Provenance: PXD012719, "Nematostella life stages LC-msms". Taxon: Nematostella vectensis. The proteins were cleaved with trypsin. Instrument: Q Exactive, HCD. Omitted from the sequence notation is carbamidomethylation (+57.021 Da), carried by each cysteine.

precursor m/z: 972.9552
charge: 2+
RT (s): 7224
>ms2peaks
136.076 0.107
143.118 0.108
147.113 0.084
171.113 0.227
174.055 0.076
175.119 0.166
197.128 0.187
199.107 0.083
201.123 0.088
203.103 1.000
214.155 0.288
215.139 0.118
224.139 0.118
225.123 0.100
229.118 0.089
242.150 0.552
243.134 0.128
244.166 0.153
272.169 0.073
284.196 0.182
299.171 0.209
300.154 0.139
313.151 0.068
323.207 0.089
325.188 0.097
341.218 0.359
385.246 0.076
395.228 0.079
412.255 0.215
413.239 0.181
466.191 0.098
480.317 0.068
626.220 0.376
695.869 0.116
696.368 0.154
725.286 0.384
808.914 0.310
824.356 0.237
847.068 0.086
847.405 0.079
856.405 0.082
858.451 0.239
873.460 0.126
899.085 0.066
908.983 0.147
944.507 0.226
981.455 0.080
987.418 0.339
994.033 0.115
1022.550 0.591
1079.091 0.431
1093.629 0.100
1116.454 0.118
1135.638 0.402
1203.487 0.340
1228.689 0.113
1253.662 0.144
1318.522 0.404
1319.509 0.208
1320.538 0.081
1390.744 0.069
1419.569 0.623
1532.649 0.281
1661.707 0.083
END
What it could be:
1. IGIELTDSEYVVCCMR | 0.65
2. IGIQLTDSEYVVCCMR isolated at M+1 | 0.25
Neutral mass: 1943.896 Da
Fragment assignments for the first candidate: imm. Y = 136.08; a2 = 143.12; b2 = 171.11; y1 = 175.12; b3 = 284.20; internal GIE = 300.15; a4 = 385.25; b4-H2O = 395.23; b4 = 413.24; y3 = 466.19; y4 = 626.22; y5 = 725.29; y6 = 824.36; y7 = 987.42; y8 = 1116.45; y9 = 1203.49; y10 = 1318.52; y11 = 1419.57; y12 = 1532.65; y13 = 1661.71